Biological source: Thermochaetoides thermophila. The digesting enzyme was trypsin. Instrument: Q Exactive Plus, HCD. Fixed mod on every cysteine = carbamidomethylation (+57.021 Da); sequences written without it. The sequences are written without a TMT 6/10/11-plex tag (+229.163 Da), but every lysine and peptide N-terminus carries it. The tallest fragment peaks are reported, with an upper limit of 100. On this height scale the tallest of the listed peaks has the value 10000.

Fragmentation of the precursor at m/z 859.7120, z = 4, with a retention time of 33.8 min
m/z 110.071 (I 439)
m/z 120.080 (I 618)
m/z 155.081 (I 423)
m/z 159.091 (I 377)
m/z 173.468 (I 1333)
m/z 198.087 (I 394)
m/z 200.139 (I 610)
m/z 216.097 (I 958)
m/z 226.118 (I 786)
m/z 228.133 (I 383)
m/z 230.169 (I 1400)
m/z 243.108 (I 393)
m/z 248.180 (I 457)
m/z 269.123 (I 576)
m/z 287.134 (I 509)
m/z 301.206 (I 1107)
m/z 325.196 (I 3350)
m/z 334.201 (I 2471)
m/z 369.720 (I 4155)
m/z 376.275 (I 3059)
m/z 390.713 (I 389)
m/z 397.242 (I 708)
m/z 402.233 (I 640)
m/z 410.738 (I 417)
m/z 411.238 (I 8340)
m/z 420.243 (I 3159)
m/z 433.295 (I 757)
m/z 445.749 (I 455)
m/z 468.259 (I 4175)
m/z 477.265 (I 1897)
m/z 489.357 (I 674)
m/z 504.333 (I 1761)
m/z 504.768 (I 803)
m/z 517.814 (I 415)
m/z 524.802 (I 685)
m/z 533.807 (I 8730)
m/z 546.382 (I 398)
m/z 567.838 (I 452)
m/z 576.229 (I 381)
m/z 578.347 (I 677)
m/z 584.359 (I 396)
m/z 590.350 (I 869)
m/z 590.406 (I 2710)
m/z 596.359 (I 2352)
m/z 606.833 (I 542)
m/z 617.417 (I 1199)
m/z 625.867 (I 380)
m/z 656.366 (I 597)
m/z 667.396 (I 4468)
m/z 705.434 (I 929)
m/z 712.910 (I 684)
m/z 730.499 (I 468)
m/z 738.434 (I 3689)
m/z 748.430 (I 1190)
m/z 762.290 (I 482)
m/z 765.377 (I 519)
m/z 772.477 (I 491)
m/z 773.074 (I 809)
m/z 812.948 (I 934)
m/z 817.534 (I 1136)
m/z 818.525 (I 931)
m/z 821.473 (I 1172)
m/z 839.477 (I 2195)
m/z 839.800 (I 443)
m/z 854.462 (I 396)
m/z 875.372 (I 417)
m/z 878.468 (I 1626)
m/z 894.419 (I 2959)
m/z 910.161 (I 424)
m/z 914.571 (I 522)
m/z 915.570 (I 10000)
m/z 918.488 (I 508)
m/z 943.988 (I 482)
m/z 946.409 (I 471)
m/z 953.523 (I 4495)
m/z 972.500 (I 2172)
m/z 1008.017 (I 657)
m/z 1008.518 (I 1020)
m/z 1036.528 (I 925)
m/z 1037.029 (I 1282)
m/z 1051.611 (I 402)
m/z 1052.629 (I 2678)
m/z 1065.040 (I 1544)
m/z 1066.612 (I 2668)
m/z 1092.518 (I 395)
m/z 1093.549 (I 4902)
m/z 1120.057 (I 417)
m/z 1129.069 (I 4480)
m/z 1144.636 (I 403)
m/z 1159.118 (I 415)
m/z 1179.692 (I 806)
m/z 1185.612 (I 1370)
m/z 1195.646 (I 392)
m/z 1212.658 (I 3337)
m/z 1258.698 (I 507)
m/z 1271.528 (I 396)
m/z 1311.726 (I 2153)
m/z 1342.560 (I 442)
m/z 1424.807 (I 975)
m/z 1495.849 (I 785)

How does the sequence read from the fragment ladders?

The neutral mass of the precursor (m/z 859.7120, 4+) is 3434.819 Da.

y ions: C-terminus first, starting mass water plus a proton (19.018):
y1 376.275: +357.257 = K(+229.16)
y2 489.357: +113.082 = L/I
y3 590.406: +101.049 = T
y4 705.434: +115.028 = D
y5 818.525: +113.091 = L/I
y6 915.570: +97.045 = P
y7 1052.629: +137.059 = H
y8 1212.658: +160.029 = C(+57.02)
y9 1311.726: +99.068 = V
y10 1424.807: +113.081 = L/I
y11 1495.849: +71.042 = A
Difference between MH+ and the last y ion: 1939.98 = a stretch that the mass alone does not identify

From the N-terminus, the b series, with one proton (1.007) as its origin:
b1 301.206: +300.199 = A with the terminal +229.16
b 596.359: +295.153 = a stretch that the mass alone does not identify
b 667.396: +71.037 = A
b 738.434: +71.038 = A
b 839.477: +101.043 = T
b 953.523: +114.046 = N
b 1066.612: +113.089 = L/I
b 1179.692: +113.080 = L/I

Across the two ladders, b 1179.692 to the complement of y 1495.849: 761.29 = a stretch that the mass alone does not identify

Together the steps give A[295.153 Da]AATNLL[761.29 Da]ALVCHPLDTLK, with each open stretch written as its mass. L is written for L/I.

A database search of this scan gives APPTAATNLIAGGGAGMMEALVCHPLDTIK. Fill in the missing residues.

295.153 Da is PPT, whose residues add up to 295.153.
761.29 Da is AGGGAGMME, whose residues add up to 761.284.
The whole peptide comes to 3434.813 Da, against 3434.819 measured.

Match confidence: 99%
Peak annotations: imm H at 110.07 | int. TN-H2O at 198.09 | int. NL-CO at 200.14 | int. TN at 216.10 | int. NL at 228.13 | tag ion at 230.17 | int. AGGG at 243.11 | int. ATN-H2O at 269.12 | int. ATN at 287.13 | b1 at 301.21 | y1 at 376.28 | y2 at 489.36 | y7-H2O++ at 517.81 | b4-H2O at 578.35 | y3 at 590.41 | b4 at 596.36 | y8++ at 606.83 | y9++ at 656.37 | b5 at 667.40 | y4 at 705.43 | y10++ at 712.91 | b6 at 738.43 | y11++ at 748.43 | y12++ at 812.95 | y5 at 818.53 | b7-H2O at 821.47 | b7 at 839.48 | y13++ at 878.47 | y6 at 915.57 | y14++ at 943.99 | b8 at 953.52 | y15++ at 972.50 | y16++ at 1008.02 | y16++ 13C at 1008.52 | y17++ at 1036.53 | y17++ 13C at 1037.03 | y7 at 1052.63 | y18++ at 1065.04 | b9 at 1066.61 | y19++ at 1093.55 | y20-H2O++ at 1120.06 | y20++ at 1129.07 | b10 at 1179.69 | y21++ at 1185.61 | y8 at 1212.66 | y9 at 1311.73 | y10 at 1424.81 | y11 at 1495.85